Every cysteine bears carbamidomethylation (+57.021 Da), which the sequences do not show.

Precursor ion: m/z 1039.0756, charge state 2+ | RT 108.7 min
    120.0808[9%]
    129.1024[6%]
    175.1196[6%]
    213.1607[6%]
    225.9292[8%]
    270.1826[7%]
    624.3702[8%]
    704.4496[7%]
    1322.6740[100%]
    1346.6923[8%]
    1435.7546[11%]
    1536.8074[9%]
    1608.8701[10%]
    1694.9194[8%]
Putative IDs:
  LVGLSATLPNYEDVAVFLR | fairly high
Chemical formula: C96H153N23O28
Monoisotopic mass: 2076.1255 Da
Precursor mass error: +5.3 ppm
Matched intensity: 81%
Cleavages seen: 7 of 18
Protein match: RNA helicase (LOC101255504, A0A3Q7H1V0)
Location: 677-695
Protein's organism: Solanum lycopersicum
Neutral mass: 2076.137 Da
Stretches of unproven order: L1-V2, L4-A6, P9-D13, V14-L18
Marked peaks: 120.0808 imm. F | 175.1196 y1 | 213.1607 b2 | 270.1826 b3 | 624.3702 b7-H2O | 704.4496 y6 | 1322.6740 y11 | 1435.7546 y12 | 1536.8074 y13

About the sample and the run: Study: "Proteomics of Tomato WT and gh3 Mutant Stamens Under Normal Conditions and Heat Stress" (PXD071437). Species: Solanum lycopersicum. Conditions of this sample: strain: Micro-Tom; material: stamens from 10 mm floral buds. Peptides were produced with trypsin as the protease. For these measurements the instrument was Q Exactive.